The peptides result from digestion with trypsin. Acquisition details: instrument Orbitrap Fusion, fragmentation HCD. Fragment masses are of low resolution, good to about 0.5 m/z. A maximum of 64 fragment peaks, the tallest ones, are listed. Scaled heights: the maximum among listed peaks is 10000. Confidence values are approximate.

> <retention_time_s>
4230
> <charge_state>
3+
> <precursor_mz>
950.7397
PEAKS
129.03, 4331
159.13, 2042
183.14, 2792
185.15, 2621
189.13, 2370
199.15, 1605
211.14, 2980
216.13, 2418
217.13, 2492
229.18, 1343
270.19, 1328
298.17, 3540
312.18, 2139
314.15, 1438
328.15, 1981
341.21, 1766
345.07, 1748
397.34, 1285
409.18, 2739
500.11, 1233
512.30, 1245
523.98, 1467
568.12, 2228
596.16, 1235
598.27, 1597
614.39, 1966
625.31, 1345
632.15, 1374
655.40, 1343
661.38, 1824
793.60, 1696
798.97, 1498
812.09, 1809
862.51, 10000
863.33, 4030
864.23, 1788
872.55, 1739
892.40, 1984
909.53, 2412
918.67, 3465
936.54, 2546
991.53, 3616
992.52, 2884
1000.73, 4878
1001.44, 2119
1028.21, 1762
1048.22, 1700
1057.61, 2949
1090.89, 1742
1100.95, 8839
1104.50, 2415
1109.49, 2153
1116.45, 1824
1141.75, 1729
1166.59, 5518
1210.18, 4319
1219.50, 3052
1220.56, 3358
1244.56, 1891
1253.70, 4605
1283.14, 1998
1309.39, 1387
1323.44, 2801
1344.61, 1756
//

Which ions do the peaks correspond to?
862.51 y15^2, 1100.95 y19^2, 1166.59 y20^2, 1000.73 y17^2, 1253.70 y22^2, 1210.18 y21^2, 1057.61 y18^2, 1323.44 y11, 409.18 y3, 936.54 y16^2, 217.13 b2, 189.13 a2, 1109.49 b10-NH3, 328.15 b3-NH3 or y5^2, 345.07 b3, 523.98 y4, 632.15 b6-H2O, 655.40 y5

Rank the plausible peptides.
SEQSSMSIEFGQESPEHSFAMDFSR, 0.99

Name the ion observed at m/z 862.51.
The peak at m/z 862.51 is assigned to y15^2, which represents the last 15 residues (GQESPEHSFAMDFSR), charge 2+.

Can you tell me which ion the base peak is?
m/z 862.51 is assigned as y15^2, that is, the last 15 residues (GQESPEHSFAMDFSR), charge 2+.

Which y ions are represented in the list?
y3, y4, y5, y11, y15, y16, y17, y18, y19, y20, y21 and y22.